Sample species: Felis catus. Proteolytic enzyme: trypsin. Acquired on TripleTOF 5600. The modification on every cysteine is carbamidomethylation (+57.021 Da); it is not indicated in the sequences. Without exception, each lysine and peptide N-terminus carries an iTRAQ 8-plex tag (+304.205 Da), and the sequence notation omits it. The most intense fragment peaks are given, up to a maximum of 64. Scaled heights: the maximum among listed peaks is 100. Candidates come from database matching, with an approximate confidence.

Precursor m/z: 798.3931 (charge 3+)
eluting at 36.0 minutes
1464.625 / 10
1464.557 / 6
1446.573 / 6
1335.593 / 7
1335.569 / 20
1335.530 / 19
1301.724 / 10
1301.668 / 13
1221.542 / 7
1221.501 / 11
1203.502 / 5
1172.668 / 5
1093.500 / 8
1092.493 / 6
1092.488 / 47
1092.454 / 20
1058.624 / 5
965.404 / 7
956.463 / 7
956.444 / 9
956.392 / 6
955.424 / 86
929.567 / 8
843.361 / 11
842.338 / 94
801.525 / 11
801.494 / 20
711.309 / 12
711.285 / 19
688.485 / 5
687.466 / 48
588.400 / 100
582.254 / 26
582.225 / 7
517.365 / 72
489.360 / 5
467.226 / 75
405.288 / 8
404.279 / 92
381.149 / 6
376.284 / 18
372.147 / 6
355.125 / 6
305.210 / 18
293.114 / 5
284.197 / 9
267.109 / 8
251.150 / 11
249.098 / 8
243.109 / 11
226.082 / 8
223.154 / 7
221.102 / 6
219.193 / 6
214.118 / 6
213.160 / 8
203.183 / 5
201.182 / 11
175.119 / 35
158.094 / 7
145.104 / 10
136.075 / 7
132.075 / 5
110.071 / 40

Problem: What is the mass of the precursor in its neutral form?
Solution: Mass (neutral) 2392.157 Da, computed as (m/z − 1.00728) × 3.

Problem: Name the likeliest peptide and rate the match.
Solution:
#1 VLAVNQENEHLMEDYER (very strong, 99%)

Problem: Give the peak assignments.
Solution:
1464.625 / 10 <y11>
1464.557 / 6 <?>
1446.573 / 6 <y11-H2O>
1335.593 / 7 <?>
1335.569 / 20 <y10>
1335.530 / 19 <?>
1301.724 / 10 <b9>
1301.668 / 13 <?>
1221.542 / 7 <?>
1221.501 / 11 <y9>
1203.502 / 5 <y9-H2O>
1172.668 / 5 <b8>
1093.500 / 8 <y8 13C>
1092.493 / 6 <?>
1092.488 / 47 <y8>
1092.454 / 20 <?>
1058.624 / 5 <b7>
965.404 / 7 <?>
956.463 / 7 <?>
956.444 / 9 <?>
956.392 / 6 <?>
955.424 / 86 <y7>
929.567 / 8 <b6>
843.361 / 11 <?>
842.338 / 94 <y6>
801.525 / 11 <b5>
801.494 / 20 <?>
711.309 / 12 <?>
711.285 / 19 <y5>
688.485 / 5 <?>
687.466 / 48 <b4>
588.400 / 100 <b3>
582.254 / 26 <y4>
582.225 / 7 <?>
517.365 / 72 <b2>
489.360 / 5 <?>
467.226 / 75 <y3>
405.288 / 8 <?>
404.279 / 92 <b1>
381.149 / 6 <?>
376.284 / 18 <a1>
372.147 / 6 <?>
355.125 / 6 <?>
305.210 / 18 <?>
293.114 / 5 <int(YE)>
284.197 / 9 <int(LAV)>
267.109 / 8 <int(EH)>
251.150 / 11 <int(HL)>
249.098 / 8 <int(EH-H2O)>
243.109 / 11 <int(NQ)>
226.082 / 8 <?>
223.154 / 7 <int(HL-CO)>
221.102 / 6 <?>
219.193 / 6 <?>
214.118 / 6 <int(VN)>
213.160 / 8 <?>
203.183 / 5 <?>
201.182 / 11 <?>
175.119 / 35 <y1>
158.094 / 7 <y1-NH3>
145.104 / 10 <?>
136.075 / 7 <immonium Y>
132.075 / 5 <?>
110.071 / 40 <immonium H>

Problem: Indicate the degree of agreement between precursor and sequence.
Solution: We calculate m/z 798.3951, so the error is -2.6 ppm.